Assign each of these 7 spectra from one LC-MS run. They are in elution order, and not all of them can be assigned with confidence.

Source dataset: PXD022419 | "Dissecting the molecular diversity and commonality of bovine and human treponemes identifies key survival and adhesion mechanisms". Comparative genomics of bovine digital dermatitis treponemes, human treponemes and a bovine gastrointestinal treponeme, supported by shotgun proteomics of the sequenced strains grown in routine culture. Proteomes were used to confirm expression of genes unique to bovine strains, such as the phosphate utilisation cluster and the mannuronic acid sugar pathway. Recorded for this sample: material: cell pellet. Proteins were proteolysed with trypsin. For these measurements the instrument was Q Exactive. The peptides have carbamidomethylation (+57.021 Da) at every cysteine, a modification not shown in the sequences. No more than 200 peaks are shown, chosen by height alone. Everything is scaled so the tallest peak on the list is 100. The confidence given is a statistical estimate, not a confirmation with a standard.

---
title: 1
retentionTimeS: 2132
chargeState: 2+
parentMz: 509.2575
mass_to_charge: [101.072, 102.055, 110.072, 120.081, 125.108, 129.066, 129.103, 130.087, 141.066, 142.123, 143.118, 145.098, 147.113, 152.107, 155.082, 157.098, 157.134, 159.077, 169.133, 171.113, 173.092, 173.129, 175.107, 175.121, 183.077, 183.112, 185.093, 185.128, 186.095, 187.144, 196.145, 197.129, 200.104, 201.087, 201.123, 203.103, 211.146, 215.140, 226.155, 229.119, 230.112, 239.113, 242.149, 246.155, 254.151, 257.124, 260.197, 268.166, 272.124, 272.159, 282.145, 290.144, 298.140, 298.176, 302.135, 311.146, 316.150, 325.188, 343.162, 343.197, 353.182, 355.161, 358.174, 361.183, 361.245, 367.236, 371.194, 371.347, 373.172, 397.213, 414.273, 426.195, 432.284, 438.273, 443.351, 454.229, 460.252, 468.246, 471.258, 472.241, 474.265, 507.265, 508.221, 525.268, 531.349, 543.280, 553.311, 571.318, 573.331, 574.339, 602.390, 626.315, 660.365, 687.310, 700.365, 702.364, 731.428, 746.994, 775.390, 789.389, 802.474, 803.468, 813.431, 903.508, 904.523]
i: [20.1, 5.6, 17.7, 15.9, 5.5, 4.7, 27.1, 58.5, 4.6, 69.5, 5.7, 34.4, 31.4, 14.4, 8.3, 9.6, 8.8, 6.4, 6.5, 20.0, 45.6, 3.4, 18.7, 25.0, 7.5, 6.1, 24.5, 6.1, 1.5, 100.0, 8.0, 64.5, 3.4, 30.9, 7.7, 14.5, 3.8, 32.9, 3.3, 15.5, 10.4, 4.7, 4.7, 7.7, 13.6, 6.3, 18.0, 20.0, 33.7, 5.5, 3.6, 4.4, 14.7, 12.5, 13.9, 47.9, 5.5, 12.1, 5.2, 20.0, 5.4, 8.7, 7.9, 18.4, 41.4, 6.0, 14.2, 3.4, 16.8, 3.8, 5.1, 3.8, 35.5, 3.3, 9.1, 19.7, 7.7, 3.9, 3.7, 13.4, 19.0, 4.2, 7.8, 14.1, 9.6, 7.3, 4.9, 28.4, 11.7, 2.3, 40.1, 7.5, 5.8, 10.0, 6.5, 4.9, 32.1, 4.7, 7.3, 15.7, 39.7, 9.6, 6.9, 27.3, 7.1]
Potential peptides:
1) IDSMPIADR (prob. 90%)
Assigned peaks: 175.12 -> y1, 290.14 -> y2, 361.18 -> y3, 474.27 -> y4, 571.32 -> y5, 702.36 -> y6, 789.39 -> y7, 229.12 -> b2, 316.15 -> b3, 553.31 -> y5-H2O, 298.14 -> b3-H2O, 201.12 -> a2
Further peaks fit a co-eluting peptide: ITAEAVATIK (2+), giving 147.11 -> y1, 215.14 -> b2, 260.20 -> y2, 361.25 -> y3, 432.28 -> y4, 531.35 -> y5, 602.39 -> y6, 731.43 -> y7, 903.51 -> y9

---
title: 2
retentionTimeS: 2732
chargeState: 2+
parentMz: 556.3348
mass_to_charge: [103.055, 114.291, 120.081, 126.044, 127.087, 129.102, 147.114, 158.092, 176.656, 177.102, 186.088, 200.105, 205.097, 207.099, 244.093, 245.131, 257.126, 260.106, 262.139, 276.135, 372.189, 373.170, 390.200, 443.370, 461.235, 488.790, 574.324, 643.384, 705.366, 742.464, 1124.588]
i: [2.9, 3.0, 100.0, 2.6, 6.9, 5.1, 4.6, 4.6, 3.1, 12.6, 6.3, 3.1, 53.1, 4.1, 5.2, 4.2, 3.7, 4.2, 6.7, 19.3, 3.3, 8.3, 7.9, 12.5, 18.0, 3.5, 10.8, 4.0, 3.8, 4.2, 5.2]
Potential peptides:
1) NAAIVANIGIR (prob. 90%)
Assigned peaks: 643.38 -> y6, 742.46 -> y7, 186.09 -> b2, 257.13 -> b3, 158.09 -> a2

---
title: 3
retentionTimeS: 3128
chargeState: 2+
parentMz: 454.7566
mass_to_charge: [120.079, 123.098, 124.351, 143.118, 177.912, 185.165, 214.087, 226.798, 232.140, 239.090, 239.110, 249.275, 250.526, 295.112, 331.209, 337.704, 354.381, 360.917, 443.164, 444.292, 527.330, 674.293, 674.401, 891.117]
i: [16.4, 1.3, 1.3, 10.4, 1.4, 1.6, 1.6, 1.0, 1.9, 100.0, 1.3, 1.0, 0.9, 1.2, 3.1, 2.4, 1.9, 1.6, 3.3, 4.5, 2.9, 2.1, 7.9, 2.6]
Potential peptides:
1) GIFM[Oxidation]IVGR (prob. 90%)
Assigned peaks: 232.14 -> y2, 331.21 -> y3, 444.29 -> y4, 527.33 -> y5-CH4SO, 674.40 -> y6-CH4SO, 143.12 -> a2, 120.08 -> immonium F

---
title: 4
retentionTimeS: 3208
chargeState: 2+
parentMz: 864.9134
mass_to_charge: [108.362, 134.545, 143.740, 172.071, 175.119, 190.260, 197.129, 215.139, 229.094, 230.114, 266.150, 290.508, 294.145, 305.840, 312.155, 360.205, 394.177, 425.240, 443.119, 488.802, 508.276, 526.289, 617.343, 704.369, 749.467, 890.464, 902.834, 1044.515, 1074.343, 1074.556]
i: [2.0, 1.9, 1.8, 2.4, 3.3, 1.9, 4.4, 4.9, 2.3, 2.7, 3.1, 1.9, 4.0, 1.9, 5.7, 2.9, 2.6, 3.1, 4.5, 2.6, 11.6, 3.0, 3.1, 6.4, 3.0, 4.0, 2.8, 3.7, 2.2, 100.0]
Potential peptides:
1) NGGNLGATGSVAYMFNR (prob. 60%)
Assigned peaks: 175.12 -> y1, 172.07 -> b2, 229.09 -> b3

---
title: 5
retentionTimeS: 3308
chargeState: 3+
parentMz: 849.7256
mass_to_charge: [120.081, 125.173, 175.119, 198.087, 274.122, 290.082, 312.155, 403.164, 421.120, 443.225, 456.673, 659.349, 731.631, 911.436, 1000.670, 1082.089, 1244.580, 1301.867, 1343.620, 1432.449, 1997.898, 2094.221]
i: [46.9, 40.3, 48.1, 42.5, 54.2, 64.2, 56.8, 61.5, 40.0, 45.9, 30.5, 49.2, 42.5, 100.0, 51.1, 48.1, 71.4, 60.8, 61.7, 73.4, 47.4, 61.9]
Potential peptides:
1) ICEMLAEGGGSVVAFDHDAQAVDR (prob. 90%)
Assigned peaks: 175.12 -> y1, 659.35 -> y6, 911.44 -> y8, 1244.58 -> y11, 1343.62 -> y12, 274.12 -> b2, 403.16 -> b3, 443.23 -> y4-NH3, 290.08 -> internal-CE, 421.12 -> internal-CEM, 120.08 -> immonium F

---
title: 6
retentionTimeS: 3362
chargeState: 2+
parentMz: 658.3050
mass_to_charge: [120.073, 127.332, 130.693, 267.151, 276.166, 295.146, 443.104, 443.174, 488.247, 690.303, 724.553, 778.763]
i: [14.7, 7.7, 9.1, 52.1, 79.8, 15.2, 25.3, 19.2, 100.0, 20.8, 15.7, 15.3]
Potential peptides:
1) FFMSLSDPDTR (prob. 90%)
Assigned peaks: 276.17 -> y2, 488.25 -> y4, 690.30 -> y6, 295.15 -> b2, 267.15 -> a2

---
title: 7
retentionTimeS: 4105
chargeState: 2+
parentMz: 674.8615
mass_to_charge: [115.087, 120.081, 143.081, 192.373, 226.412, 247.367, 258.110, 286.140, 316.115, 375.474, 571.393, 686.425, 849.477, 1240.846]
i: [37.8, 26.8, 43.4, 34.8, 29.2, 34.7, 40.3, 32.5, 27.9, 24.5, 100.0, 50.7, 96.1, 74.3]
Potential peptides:
1) AADELYDLLAVR (prob. 90%)
Assigned peaks: 571.39 -> y5, 686.43 -> y6, 849.48 -> y7, 143.08 -> b2, 258.11 -> b3, 115.09 -> a2, 316.12 -> internal-ADE